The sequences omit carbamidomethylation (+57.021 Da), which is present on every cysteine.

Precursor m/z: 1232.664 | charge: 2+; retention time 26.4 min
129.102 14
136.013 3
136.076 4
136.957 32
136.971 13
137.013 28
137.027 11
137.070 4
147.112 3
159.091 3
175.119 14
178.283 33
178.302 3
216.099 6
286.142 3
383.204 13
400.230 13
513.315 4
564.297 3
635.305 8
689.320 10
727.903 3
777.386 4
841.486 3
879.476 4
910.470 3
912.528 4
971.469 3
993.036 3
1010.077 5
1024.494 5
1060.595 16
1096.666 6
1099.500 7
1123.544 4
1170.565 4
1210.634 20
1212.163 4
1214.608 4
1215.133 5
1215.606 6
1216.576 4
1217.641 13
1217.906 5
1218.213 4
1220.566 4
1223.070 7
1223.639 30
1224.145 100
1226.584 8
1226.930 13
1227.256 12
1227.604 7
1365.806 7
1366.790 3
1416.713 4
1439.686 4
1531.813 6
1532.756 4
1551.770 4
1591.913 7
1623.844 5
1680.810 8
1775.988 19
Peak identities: 175.119 -> y1; 400.230 -> y4; 513.315 -> y5; 841.486 -> y8; 912.528 -> y9; 1365.806 -> y14; 1591.913 -> y16; 1775.988 -> y18; 1010.077 -> y20(2+); 1060.595 -> y21(2+); 216.099 -> b2; 689.320 -> b6; 1099.500 -> b10; 635.305 -> b12(2+); 1623.844 -> b16; 383.204 -> y4-NH3; 1223.639 -> precursor-H2O(2+); 1224.145 -> precursor-NH3(2+)
Best match: NTETSRPSPEAVVALASLQLPAGR
Assignment confidence: 99%
Alternatives: -
Bond coverage: 12 of 23; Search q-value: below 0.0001; Protein: Cullin-9 (Cul9, Q80TT8); Species: Mus musculus; Order taken from the database: N1-T2, S5-R6, P7-S8, P9-E10, A11-V12, V13-L15, S17-Q19, P21-G23

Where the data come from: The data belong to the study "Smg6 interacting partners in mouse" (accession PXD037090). Source species: Mus musculus. Recorded for this sample: material: chromatoid body from testis; genotype: control (Smg6 floxed, Ngn3-Cre negative); extract: DDX4 immunoprecipitation (chromatoid body isolation). Proteins were subjected to digestion with trypsin. How were the spectra acquired? On LTQ Orbitrap Elite, using HCD.